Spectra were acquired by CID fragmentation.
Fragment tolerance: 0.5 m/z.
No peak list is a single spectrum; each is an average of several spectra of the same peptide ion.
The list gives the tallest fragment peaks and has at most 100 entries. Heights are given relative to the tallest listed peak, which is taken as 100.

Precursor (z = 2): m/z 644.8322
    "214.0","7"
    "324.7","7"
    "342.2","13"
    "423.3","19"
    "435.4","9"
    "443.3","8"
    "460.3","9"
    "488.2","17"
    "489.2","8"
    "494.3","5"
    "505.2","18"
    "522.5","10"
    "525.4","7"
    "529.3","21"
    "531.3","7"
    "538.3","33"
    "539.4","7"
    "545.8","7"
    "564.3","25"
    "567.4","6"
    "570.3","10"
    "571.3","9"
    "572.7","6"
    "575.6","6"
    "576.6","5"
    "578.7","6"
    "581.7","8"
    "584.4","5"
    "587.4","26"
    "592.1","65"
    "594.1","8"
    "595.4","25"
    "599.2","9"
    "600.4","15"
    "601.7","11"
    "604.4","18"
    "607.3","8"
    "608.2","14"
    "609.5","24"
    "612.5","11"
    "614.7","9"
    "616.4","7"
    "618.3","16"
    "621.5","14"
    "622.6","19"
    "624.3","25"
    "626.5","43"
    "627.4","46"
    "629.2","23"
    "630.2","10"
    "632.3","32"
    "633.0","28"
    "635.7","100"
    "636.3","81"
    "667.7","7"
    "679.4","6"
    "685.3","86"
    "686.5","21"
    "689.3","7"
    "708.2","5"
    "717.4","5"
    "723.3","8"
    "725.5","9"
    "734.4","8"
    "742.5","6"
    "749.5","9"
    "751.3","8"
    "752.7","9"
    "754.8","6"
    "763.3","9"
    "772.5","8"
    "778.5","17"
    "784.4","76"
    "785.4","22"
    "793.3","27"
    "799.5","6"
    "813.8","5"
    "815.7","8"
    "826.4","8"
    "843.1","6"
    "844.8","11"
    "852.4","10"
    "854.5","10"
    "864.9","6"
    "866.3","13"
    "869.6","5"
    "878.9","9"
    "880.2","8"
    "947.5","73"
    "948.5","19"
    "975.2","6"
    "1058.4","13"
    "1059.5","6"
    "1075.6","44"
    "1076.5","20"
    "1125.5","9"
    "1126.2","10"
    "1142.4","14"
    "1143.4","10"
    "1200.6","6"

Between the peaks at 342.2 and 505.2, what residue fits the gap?
The difference is 163.0, which corresponds to tyrosine (Y), residue mass 163.1.

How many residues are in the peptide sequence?
Length: 10 residues.

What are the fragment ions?
423.3 → y3
538.3 → y4
685.3 → y5
784.4 → y6
947.5 → y7
1075.6 → y8
595.4 → y9(2+)
214.0 → b2
342.2 → b3
505.2 → b4
604.4 → b5
751.3 → b6
866.3 → b7
488.2 → b4-NH3
734.4 → b6-NH3
1125.5 → b9-NH3
635.7 → precursor-H2O(2+)
539.4 → y4 13C
785.4 → y6 13C
948.5 → y7 13C
1076.5 → y8 13C

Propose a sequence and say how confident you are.
1) VNQYVFDYIK, secure